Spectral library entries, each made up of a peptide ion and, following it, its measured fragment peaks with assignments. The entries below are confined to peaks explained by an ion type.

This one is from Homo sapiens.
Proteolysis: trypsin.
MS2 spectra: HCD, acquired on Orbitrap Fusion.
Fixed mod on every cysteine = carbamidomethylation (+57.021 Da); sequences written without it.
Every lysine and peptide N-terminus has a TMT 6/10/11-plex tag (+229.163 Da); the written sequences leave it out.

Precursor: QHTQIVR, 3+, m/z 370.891
616.380 | 22.0 <y5>
578.325 | 6.9 <b3-H2O>
515.328 | 32.7 <y4>
498.300 | 21.6 <y4-NH3>
495.283 | 14.0 <b2>
467.291 | 10.5 <a2>
387.270 | 33.7 <y3>
368.215 | 6.6 <y6-H2O++>
365.222 | 21.3 <precursor-H2O+++ isotope>
364.888 | 21.1 <precursor-H2O+++>
358.227 | 95.1 <b1>
353.695 | 7.3 <b4-H2O++>
330.233 | 29.0 <a1>
298.675 | 7.6 <b3++>
289.666 | 13.9 <b3-H2O++>
274.186 | 24.5 <y2>
257.161 | 16.0 <y2-NH3>
248.148 | 13.5 <b2++>
230.169 | 100.0 <tag ion>
175.118 | 77.7 <y1>
158.092 | 16.5 <y1-NH3>
How sure: near certain, 99%

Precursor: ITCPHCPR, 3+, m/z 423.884
927.391 | 13.3 <y7>
826.344 | 7.5 <y6>
666.312 | 73.5 <y5>
649.288 | 6.1 <y5-NH3>
604.331 | 71.2 <b3>
586.322 | 6.0 <b3-H2O>
576.335 | 41.8 <a3>
569.259 | 68.3 <y4>
552.235 | 5.8 <y4-NH3>
444.301 | 85.4 <b2>
432.201 | 93.4 <y3>
426.291 | 23.8 <b2-H2O>
419.726 | 5.4 <b5++>
416.306 | 10.3 <a2>
415.175 | 20.6 <y3-NH3>
395.148 | 12.6 <int(CPH)>
343.253 | 71.7 <b1>
333.660 | 17.3 <y5++>
315.259 | 31.5 <a1>
298.096 | 26.1 <int(HC)>
285.133 | 29.7 <y4++>
272.171 | 57.9 <y2>
255.144 | 26.9 <y2-NH3>
235.119 | 33.5 <int(PH)>
230.170 | 100.0 <tag ion>
207.123 | 30.2 <int(PH-CO)>
175.119 | 73.1 <y1>
158.092 | 15.4 <y1-NH3>
133.043 | 88.2 <imm(C(cam))>
How sure: near certain, 99%

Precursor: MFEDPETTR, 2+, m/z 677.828
994.452 | 3.8 <y8>
978.436 | 4.3 <b6>
950.444 | 3.3 <a6>
752.347 | 57.4 <b4>
718.343 | 2.7 <y6>
668.818 | 2.0 <precursor-H2O++>
637.317 | 11.1 <b3>
609.319 | 4.2 <a3>
603.308 | 100.0 <y5>
586.282 | 9.2 <y5-NH3>
508.279 | 7.5 <b2>
480.284 | 2.3 <a2>
392.145 | 2.2 <int(FED)>
377.214 | 14.3 <y3>
361.210 | 14.4 <b1>
360.188 | 3.6 <y3-NH3>
333.217 | 9.7 <a1>
328.149 | 3.9 <int(PET)>
276.166 | 4.0 <y2>
259.140 | 6.1 <y2-NH3>
230.170 | 52.5 <tag ion>
227.101 | 8.3 <int(PE)>
213.087 | 2.5 <int(DP)>
203.102 | 3.9 <int(TT)>
199.108 | 2.5 <int(PE-CO)>
175.119 | 25.5 <y1>
158.092 | 8.0 <y1-NH3>
120.080 | 5.0 <imm(F)>
How sure: near certain, 99%